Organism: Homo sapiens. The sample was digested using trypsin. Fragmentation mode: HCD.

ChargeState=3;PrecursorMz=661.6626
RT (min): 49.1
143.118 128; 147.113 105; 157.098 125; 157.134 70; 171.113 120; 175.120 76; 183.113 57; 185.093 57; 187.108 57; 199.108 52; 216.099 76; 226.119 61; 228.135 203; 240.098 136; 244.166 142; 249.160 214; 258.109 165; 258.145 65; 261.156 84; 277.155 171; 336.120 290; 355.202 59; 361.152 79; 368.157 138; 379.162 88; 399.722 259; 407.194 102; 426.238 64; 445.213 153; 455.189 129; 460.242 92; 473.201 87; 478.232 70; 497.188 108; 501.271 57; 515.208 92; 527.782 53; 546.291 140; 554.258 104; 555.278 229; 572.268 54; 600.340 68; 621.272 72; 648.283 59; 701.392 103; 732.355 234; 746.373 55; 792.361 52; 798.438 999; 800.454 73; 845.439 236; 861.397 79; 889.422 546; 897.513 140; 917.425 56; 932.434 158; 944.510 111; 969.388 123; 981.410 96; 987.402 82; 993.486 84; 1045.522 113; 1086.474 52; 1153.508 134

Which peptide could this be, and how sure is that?
EQQEPSSGGSVVPTVQEPK
Reliability: firm

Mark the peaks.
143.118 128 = ?; 147.113 105 = y1; 157.098 125 = ?; 157.134 70 = ?; 171.113 120 = ?; 175.120 76 = ?; 183.113 57 = ?; 185.093 57 = ?; 187.108 57 = y3++; 199.108 52 = ?; 216.099 76 = ?; 226.119 61 = ?; 228.135 203 = ?; 240.098 136 = b2-H2O; 244.166 142 = y2; 249.160 214 = ?; 258.109 165 = b2; 258.145 65 = ?; 261.156 84 = ?; 277.155 171 = ?; 336.120 290 = ?; 355.202 59 = y3-H2O; 361.152 79 = ?; 368.157 138 = b3-H2O; 379.162 88 = ?; 399.722 259 = y7++; 407.194 102 = ?; 426.238 64 = int PTVQ; 445.213 153 = ?; 455.189 129 = ?; 460.242 92 = ?; 473.201 87 = int PSSGGS; 478.232 70 = ?; 497.188 108 = ?; 501.271 57 = y4; 515.208 92 = b4; 527.782 53 = ?; 546.291 140 = ?; 554.258 104 = ?; 555.278 229 = int PTVQE; 572.268 54 = ?; 600.340 68 = y5; 621.272 72 = ?; 648.283 59 = ?; 701.392 103 = y6; 732.355 234 = ?; 746.373 55 = ?; 792.361 52 = ?; 798.438 999 = y7; 800.454 73 = ?; 845.439 236 = ?; 861.397 79 = ?; 889.422 546 = ?; 897.513 140 = y8; 917.425 56 = ?; 932.434 158 = ?; 944.510 111 = ?; 969.388 123 = b10-H2O; 981.410 96 = ?; 987.402 82 = b10; 993.486 84 = ?; 1045.522 113 = ?; 1086.474 52 = b11; 1153.508 134 = ?

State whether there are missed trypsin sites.
Missed cleavages: none.

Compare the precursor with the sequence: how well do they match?
Against the calculated m/z of 661.6604, the error is +3.4 ppm.